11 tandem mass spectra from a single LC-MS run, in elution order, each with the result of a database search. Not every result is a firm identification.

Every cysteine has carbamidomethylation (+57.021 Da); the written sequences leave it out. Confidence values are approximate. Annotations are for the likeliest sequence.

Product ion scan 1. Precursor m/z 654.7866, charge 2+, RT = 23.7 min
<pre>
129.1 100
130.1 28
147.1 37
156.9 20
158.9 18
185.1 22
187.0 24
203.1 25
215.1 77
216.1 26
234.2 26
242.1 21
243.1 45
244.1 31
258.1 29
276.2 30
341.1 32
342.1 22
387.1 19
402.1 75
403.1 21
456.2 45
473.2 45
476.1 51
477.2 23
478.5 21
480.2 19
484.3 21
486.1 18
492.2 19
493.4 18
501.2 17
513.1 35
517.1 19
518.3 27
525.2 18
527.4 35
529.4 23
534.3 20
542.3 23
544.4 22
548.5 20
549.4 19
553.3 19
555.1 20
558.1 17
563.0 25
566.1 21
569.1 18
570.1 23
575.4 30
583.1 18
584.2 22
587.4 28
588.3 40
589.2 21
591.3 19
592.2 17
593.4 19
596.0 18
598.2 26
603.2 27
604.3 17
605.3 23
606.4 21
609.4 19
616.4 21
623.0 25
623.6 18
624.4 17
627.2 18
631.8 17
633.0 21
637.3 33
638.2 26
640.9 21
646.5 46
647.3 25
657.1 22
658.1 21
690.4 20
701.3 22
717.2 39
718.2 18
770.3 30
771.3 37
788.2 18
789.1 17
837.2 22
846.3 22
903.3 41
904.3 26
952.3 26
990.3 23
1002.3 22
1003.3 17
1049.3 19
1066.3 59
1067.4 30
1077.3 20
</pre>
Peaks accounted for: 129.1 y1-H2O, 147.1 y1, 215.1 a2, 243.1 b2, 258.1 y2-H2O, 276.2 y2, 476.1 y4, 575.4 y5, 598.2 y10^2+, 690.4 y6, 717.2 b6-NH3, 718.2 b6-NH3 M+1, 952.3 y8, 1049.3 y9-NH3, 1066.3 y9, 1067.4 y9 M+1
Top candidate: LENDM[+15.9949]DVAEEK [almost certain, 99%]
PTMs: oxidation on M5 | Error: +2.7 ppm | From protein: Uncharacterized protein (A0A913WWD4)

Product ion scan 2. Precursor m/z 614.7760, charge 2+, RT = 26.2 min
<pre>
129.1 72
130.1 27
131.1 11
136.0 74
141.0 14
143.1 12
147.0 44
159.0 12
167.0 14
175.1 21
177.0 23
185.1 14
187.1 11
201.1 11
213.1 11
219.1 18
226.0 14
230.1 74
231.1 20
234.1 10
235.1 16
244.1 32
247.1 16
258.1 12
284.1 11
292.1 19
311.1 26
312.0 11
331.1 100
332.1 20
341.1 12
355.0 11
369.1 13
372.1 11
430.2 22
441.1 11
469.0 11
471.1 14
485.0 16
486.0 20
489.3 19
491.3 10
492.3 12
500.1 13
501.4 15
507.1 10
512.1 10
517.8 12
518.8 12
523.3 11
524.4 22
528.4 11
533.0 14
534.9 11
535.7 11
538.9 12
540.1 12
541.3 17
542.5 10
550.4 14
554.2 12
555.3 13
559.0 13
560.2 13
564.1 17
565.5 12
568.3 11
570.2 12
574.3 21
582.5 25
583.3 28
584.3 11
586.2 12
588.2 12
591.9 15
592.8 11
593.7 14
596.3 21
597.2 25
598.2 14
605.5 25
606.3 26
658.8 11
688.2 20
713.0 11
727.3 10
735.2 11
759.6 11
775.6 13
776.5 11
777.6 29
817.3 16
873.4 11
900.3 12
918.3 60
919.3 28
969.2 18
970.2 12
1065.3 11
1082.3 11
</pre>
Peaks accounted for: 129.1 y1-H2O, 147.0 y1, 234.1 y2, 311.1 b2, 331.1 y3, 430.2 y4, 688.2 y6, 817.3 y7, 900.3 y8-H2O, 918.3 y8, 919.3 y8 M+1, 1065.3 y9, 1082.3 b9
Top candidate: YM[+15.9949]TEEEVPSK [almost certain, 99%]
PTMs: oxidation on M2 | Error: +3.7 ppm | From protein: Uncharacterized protein (A0A913X1R2)

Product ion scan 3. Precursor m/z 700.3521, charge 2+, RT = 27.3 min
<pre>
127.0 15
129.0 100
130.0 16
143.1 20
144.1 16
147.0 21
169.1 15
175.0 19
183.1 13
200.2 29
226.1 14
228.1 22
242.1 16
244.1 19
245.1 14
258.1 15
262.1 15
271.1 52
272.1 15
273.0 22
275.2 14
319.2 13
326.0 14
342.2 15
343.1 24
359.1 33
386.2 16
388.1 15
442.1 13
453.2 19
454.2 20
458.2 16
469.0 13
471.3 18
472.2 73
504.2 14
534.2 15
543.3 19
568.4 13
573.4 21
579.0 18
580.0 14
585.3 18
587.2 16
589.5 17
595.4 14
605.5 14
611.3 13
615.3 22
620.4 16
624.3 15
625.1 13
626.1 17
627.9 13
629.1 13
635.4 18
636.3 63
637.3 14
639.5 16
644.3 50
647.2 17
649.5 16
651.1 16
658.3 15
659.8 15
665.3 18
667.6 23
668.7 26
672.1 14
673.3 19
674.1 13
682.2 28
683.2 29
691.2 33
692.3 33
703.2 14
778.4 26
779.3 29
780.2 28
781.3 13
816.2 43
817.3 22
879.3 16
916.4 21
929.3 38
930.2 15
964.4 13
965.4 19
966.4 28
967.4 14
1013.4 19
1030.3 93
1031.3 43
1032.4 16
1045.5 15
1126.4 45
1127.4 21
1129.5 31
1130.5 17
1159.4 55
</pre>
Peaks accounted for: 143.1 b2, 175.0 y1, 271.1 b3, 272.1 y2, 386.2 y3, 453.2 b5-H2O, 454.2 b5-NH3, 471.3 b5, 615.3 y5, 691.2 precursor-H2O^2+, 692.3 precursor-NH3^2+, 816.2 y7, 817.3 y7 M+1, 929.3 y8, 930.2 y8 M+1, 1013.4 y9-NH3, 1030.3 y9, 1031.3 y9 M+1, 1129.5 y10, 1130.5 y10 M+1
Top candidate: AAQVTINSNDNPR [almost certain, 99%]
PTMs: none | Error: +3.2 ppm | From protein: Adhesion G-protein coupled receptor V1-like (A0A913YWJ2)

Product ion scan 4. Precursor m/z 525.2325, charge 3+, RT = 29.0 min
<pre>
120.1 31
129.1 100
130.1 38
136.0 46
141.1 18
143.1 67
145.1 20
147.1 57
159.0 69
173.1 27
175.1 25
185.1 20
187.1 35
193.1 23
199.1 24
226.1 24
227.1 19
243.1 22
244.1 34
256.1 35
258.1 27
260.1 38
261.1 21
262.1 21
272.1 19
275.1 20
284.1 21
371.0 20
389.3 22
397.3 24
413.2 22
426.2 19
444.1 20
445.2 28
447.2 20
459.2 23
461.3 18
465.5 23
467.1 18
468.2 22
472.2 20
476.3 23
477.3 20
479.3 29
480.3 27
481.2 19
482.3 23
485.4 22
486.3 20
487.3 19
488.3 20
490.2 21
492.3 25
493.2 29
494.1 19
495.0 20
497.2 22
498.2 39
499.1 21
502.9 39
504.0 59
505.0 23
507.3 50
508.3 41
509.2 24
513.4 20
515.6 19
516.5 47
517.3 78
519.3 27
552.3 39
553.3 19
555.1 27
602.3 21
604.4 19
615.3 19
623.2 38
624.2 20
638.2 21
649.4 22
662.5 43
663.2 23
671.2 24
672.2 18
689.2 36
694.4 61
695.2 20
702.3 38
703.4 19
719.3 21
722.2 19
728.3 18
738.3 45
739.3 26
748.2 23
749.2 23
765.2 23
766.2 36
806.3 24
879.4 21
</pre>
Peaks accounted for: 136.0 Imm-Y, 147.1 y1, 159.0 a2, 187.1 b2, 243.1 y2-NH3, 260.1 y2, 389.3 y3, 476.3 b9^2+, 552.3 y4, 602.3 b6, 623.2 y5, 624.2 y5 M+1, 689.2 b7, 694.4 y12^2+, 738.3 y6, 739.3 y6 M+1
Top candidate: DADRSGSM[+15.9949]DAYELK [almost certain, 99%]
PTMs: oxidation on M8 | Error: +1.9 ppm

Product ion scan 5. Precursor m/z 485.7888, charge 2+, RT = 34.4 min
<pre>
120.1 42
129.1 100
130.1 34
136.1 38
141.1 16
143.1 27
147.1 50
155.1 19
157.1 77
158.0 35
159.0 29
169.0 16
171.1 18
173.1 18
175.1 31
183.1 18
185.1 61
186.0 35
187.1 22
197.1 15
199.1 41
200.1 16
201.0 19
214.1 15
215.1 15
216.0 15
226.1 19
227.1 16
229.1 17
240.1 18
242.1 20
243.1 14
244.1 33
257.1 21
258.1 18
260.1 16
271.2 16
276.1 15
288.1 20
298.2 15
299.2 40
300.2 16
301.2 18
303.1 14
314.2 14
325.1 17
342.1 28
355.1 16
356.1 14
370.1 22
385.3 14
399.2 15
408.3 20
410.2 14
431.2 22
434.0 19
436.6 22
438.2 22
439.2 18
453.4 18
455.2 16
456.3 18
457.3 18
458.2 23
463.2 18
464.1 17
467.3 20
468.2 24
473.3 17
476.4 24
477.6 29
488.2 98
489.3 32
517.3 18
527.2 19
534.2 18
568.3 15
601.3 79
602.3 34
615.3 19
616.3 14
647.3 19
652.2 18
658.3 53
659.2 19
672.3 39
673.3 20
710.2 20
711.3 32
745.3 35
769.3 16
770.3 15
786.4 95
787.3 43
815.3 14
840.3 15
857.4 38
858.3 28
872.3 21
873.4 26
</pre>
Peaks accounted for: 129.1 y1-H2O, 147.1 y1, 157.1 a2, 185.1 b2, 242.1 y2-H2O, 260.1 y2, 271.2 a3, 299.2 b3, 342.1 a4, 370.1 b4, 431.2 y4, 488.2 y5, 489.3 y5 M+1, 601.3 y6, 602.3 y6 M+1, 672.3 y7, 673.3 y7 M+1, 711.3 b8, 769.3 y8-NH3, 786.4 y8, 787.3 y8 M+1, 857.4 y9
Top candidate: LANALGGNIK [almost certain, 99%]
PTMs: none | Error: +2.4 ppm

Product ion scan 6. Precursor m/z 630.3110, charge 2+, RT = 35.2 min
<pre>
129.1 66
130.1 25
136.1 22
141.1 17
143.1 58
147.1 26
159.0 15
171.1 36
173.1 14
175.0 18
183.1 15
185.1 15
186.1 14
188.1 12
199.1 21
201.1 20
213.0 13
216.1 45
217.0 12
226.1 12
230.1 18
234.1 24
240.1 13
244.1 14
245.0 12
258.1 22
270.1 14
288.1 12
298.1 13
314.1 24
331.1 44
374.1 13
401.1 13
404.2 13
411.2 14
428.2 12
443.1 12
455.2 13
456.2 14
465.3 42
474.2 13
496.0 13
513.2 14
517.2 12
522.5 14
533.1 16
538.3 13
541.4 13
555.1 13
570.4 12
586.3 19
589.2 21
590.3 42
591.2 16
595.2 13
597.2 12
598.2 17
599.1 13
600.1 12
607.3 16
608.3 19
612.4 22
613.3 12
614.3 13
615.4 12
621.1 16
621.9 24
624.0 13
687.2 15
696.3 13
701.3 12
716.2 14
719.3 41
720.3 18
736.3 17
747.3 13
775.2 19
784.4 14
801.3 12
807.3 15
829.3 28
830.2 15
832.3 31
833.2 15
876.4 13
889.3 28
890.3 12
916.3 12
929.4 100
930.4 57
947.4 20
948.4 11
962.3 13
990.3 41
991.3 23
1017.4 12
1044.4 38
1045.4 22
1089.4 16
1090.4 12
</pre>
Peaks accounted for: 129.1 y1-H2O, 147.1 y1, 188.1 a2, 199.1 b2-NH3, 216.1 b2, 234.1 y2, 314.1 b3-NH3, 331.1 b3, 404.2 y4, 428.2 b4, 465.3 y9^2+, 513.2 a5, 533.1 y5, 590.3 y6, 591.2 y6 M+1, 701.3 y7-H2O, 719.3 y7, 720.3 y7 M+1, 832.3 y8, 833.2 y8 M+1, 929.4 y9, 930.4 y9 M+1, 1044.4 y10, 1045.4 y10 M+1
Top candidate: TNDPLEGEAVSK [almost certain, 99%]
PTMs: none | Error: +2.6 ppm | From protein: EGF-like domain-containing protein (A0A913XG00)

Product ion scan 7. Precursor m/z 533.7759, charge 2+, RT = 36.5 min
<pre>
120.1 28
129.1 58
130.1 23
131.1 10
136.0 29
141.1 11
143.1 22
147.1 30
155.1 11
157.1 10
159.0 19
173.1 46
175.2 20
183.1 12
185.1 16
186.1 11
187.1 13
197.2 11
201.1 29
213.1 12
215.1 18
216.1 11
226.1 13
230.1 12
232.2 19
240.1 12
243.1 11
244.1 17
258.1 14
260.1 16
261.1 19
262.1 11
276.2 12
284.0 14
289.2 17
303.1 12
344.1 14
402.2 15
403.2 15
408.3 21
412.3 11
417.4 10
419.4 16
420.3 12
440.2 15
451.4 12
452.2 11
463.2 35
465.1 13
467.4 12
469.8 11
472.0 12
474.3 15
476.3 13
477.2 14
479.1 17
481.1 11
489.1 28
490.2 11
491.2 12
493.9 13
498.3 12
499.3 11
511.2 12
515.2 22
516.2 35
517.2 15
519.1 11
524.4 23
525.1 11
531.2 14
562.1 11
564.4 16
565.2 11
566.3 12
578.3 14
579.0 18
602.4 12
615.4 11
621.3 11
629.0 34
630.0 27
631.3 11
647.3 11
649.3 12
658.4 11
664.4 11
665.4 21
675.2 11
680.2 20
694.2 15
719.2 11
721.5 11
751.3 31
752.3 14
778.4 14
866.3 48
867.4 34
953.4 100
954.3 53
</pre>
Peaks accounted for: 129.1 y1-H2O, 136.0 Imm-Y, 147.1 y1, 173.1 a2, 183.1 b2-H2O, 201.1 b2, 289.2 y3, 402.2 y4, 531.2 y5, 647.3 b6-H2O, 694.2 y6, 751.3 y7, 752.3 y7 M+1, 778.4 b7, 866.3 y8, 867.4 y8 M+1, 953.4 y9, 954.3 y9 M+1
Top candidate: ISDGYELAAK [almost certain, 99%]
PTMs: none | Error: +2.8 ppm | From protein: T-complex protein 1 subunit epsilon (A0A913X4F7)

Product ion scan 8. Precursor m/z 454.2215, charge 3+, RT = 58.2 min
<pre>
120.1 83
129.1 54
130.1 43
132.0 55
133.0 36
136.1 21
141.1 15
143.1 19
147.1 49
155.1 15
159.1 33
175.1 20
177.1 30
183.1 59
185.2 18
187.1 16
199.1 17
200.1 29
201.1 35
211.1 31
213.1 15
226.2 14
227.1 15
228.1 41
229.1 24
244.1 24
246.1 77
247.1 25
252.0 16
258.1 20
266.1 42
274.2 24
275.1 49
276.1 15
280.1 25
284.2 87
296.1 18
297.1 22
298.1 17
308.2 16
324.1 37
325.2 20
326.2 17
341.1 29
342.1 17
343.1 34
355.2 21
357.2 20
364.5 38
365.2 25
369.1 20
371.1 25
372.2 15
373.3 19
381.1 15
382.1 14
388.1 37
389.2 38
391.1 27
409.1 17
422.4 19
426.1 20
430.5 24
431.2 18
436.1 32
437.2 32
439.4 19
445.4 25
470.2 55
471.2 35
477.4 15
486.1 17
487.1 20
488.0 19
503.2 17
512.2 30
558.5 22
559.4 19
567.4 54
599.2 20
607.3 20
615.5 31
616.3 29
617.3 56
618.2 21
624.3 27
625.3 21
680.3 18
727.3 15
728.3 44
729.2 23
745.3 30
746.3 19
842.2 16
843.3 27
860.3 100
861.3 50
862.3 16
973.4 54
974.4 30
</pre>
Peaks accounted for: 120.1 Imm-F, 129.1 y1-H2O, 147.1 y1, 159.1 Imm-W, 200.1 a2, 211.1 b2-NH3, 228.1 b2, 284.2 y2, 371.1 b3-NH3, 373.3 y5^2+, 388.1 b3, 431.2 y6^2+, 470.2 y3, 487.1 y7^2+, 567.4 y8^2+, 617.3 y4, 618.2 y4 M+1, 624.3 y9^2+, 745.3 y5, 860.3 y6, 861.3 y6 M+1, 973.4 y7, 974.4 y7 M+1
Top candidate: LNCLDQFWHK [almost certain, 99%]
PTMs: only the fixed ones | Error: +2.4 ppm | From protein: LIM and SH3 domain protein 1 (A0A913XLJ9)

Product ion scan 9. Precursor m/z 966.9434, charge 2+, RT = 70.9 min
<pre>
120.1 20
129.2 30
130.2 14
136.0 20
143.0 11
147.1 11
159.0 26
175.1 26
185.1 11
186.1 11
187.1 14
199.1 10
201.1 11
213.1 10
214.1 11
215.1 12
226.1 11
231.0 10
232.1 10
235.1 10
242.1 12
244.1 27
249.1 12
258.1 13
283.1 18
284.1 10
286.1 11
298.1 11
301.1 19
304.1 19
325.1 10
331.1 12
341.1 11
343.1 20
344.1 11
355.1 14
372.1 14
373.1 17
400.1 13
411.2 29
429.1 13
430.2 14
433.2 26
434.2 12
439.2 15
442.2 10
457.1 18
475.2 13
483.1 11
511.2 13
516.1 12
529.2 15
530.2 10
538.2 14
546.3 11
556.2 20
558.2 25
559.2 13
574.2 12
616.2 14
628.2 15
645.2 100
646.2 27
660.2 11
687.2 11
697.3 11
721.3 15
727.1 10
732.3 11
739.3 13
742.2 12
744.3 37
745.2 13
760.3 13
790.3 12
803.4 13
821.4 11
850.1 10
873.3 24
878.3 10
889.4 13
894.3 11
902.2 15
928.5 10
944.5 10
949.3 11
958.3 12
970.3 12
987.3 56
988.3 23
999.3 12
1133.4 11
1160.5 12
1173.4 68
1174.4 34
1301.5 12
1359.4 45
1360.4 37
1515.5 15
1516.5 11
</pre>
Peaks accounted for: -
Top candidate: unassigned

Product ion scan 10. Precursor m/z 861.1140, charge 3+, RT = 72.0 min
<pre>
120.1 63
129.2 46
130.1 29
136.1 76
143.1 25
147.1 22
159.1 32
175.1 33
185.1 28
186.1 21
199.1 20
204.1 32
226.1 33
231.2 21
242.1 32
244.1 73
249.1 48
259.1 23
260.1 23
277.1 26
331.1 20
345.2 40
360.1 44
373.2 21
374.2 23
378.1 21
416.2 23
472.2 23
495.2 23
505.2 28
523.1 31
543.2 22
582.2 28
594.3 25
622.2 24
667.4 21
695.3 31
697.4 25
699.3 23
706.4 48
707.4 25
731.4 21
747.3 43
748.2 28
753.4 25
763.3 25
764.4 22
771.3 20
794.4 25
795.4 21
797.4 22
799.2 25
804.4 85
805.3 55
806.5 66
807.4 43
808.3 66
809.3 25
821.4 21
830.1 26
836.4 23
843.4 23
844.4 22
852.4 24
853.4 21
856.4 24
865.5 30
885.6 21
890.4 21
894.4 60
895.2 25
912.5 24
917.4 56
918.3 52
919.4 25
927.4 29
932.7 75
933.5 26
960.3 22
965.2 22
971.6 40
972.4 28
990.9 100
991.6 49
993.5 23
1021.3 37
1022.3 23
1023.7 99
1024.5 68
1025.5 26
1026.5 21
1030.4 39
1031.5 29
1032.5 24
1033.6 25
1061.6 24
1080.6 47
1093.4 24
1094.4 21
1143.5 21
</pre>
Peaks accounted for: 120.1 Imm-F, 136.1 Imm-Y, 147.1 y1, 226.1 y2-H2O, 244.1 y2, 249.1 a2, 259.1 b2-H2O, 277.1 b2, 345.2 y3, 360.1 b3-H2O, 374.2 y7^2+, 378.1 b3, 416.2 y4, 523.1 b4-H2O, 699.3 a6, 747.3 y7, 804.4 y8, 805.3 y8 M+1, 806.5 y15^2+, 917.4 y9, 971.6 y18^2+, 1021.3 y19^2+, 1030.4 y10, 1031.5 y10 M+1, 1143.5 y11
Top candidate: EFTYVSQDPKDQLLLGPAYATPK [almost certain, 99%]
PTMs: none | Error: +3.5 ppm | From protein: acetyl-CoA C-acyltransferase (A0A913Y547)

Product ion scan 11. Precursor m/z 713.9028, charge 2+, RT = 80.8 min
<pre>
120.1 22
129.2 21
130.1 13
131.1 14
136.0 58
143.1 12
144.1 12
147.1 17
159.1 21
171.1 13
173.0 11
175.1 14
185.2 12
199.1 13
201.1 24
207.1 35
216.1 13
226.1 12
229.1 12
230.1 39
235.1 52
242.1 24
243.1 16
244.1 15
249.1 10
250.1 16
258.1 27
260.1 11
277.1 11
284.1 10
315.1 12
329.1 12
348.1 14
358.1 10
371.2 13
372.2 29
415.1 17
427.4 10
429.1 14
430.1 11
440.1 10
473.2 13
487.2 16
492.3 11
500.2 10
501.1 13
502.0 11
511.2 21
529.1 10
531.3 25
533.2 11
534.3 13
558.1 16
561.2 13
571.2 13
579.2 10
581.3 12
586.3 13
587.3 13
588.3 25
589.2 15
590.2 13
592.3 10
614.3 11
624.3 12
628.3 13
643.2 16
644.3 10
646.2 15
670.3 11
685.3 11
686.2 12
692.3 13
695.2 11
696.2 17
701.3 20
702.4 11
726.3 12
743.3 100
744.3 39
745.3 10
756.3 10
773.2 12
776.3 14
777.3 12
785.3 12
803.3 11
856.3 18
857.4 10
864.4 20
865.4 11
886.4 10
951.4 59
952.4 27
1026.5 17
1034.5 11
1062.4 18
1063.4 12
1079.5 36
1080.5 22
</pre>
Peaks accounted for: 136.0 Imm-Y, 147.1 y1, 207.1 a2, 235.1 b2, 242.1 y2-H2O, 260.1 y2, 348.1 b3, 487.2 y4, 571.2 y5-NH3, 588.3 y5, 701.3 y6, 702.4 y6 M+1, 726.3 b6, 864.4 y7, 865.4 y7 M+1, 951.4 y8, 952.4 y8 M+1, 1079.5 y9, 1080.5 y9 M+1
Top candidate: AYIQSYITNILK [almost certain, 99%]
PTMs: none | Error: +3.0 ppm

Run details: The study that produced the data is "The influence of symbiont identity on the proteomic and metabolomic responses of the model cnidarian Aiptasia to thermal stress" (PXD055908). Source organism: Exaiptasia diaphana. The study asks how the identity of the dinoflagellate symbiont (native Breviolum minutum versus non-native Symbiodinium microadriaticum or Durusdinium trenchii) shapes the host proteome and metabolome response of the anemone Aiptasia to heat stress. Inoculated anemones were kept at control temperature or ramped to 32 °C, with 5 replicate jars per symbiont and temperature, and the host fraction was analysed. Experimental condition: material: host tissue fraction (symbionts removed). Digestion: trypsin. Instrument: Orbitrap Fusion Lumos; fragmentation: HCD. Fragments were measured at unit resolution, so match them within 0.5 m/z.